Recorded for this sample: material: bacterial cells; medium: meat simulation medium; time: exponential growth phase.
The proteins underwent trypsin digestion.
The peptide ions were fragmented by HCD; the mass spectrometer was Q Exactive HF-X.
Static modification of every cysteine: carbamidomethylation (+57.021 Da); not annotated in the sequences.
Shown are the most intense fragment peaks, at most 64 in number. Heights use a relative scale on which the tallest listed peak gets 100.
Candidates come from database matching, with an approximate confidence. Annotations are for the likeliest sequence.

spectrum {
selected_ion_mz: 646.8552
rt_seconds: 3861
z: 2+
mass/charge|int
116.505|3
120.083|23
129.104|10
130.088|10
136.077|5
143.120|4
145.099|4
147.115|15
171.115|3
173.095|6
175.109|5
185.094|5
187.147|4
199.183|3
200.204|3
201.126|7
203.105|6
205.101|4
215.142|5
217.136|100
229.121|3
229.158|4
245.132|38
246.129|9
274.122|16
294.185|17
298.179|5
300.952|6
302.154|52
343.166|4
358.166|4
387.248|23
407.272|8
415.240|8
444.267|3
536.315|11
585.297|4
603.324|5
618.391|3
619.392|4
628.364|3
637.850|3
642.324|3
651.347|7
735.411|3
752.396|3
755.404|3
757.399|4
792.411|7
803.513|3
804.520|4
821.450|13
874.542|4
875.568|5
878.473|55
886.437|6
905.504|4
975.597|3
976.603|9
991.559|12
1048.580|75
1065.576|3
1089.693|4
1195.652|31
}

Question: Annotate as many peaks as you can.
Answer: y1 +K 147.115, y2 +F 294.185, y3 +L 407.272, y4 +E 536.315, y5 +D 651.347, y7 +GL 821.450, y8 +G 878.473, y9 +L 991.559, y10 +G 1048.580, y11 +F 1195.652, b2 +PF 245.132, b3 +G 302.154, b4 +L 415.240, b8 757.399, b9 +E 886.437, y1-18 129.104, y1-17 130.088, a2 217.136, precursor-18^2 637.850, int(GL-28) 143.120, int(GL) 171.115, int(LD-28) 201.126, int(FG) 205.101, int(LD) 229.121, int(GGLD) 343.166, int(LDE) 358.166, imm. F 120.083

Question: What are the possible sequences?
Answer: PFGLGGLDELFK
Posterior probability: 99%

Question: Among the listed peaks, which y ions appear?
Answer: y1, y2, y3, y4, y5, y7, y8, y9, y10 and y11.

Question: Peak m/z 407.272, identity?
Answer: The m/z 407.272 peak is y3, meaning the last 3 residues (LFK), charge 1+.